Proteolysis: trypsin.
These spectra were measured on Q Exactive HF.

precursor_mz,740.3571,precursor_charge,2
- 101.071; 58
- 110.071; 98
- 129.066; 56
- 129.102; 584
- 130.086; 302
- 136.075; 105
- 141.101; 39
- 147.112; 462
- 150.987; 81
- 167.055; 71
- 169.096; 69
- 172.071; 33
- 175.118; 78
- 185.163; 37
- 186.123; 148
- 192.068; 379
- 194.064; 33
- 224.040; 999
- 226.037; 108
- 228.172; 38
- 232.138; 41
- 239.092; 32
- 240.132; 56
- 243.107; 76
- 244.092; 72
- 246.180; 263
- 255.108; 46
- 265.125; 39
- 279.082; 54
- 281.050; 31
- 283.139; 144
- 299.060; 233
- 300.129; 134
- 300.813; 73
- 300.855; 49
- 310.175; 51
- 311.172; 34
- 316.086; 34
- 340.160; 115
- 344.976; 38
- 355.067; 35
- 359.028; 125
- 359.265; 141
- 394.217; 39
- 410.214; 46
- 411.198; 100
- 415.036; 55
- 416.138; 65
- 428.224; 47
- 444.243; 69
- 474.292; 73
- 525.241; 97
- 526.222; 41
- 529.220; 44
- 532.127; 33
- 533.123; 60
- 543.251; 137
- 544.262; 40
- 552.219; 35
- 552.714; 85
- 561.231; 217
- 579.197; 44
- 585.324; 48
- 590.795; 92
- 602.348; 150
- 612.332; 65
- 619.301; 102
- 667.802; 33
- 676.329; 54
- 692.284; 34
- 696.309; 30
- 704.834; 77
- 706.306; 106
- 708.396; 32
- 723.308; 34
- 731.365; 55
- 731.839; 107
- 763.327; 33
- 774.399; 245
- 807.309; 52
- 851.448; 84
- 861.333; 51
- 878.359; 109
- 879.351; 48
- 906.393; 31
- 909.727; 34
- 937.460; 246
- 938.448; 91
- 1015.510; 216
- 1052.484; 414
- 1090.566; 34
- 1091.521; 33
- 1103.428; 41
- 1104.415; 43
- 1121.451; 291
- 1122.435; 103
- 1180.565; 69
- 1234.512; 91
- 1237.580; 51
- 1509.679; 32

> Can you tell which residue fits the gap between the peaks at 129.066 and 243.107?
Peak-to-peak difference 114.041; matches asparagine (N), residue mass 114.043.

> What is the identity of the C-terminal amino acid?
K (lysine).

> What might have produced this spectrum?
AGNGKDYGDQDLVK
Chance of being right: 0.99

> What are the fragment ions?
101.071 = a2, 129.066 = b2, 129.102 = y1-H2O, 130.086 = y1-NH3, 136.075 = imm. Y, 147.112 = y1, 172.071 = int(GN), 186.123 = int(GK), 228.172 = y2-H2O, 243.107 = b3, 244.092 = int(DQ), 246.180 = y2, 300.129 = b4, 359.265 = y3, 410.214 = b5-H2O, 411.198 = b5-NH3, 416.138 = int(GDQD), 428.224 = b5, 474.292 = y4, 525.241 = b6-H2O, 526.222 = b6-NH3, 543.251 = b6, 552.219 = b11-H2O 2+, 552.714 = b11-NH3 2+, 561.231 = b11 2+, 585.324 = y5-NH3, 590.795 = y10 2+, 602.348 = y5, 619.301 = y11 2+, 667.802 = y12-NH3 2+, 676.329 = y12 2+, 704.834 = y13 2+, 706.306 = b7, 731.839 = precursor-NH3 2+, 763.327 = b8, 774.399 = y7, 861.333 = b9-NH3, 878.359 = b9, 937.460 = y8, 1052.484 = y9, 1103.428 = b11-H2O, 1104.415 = b11-NH3, 1121.451 = b11, 1180.565 = y10, 1234.512 = b12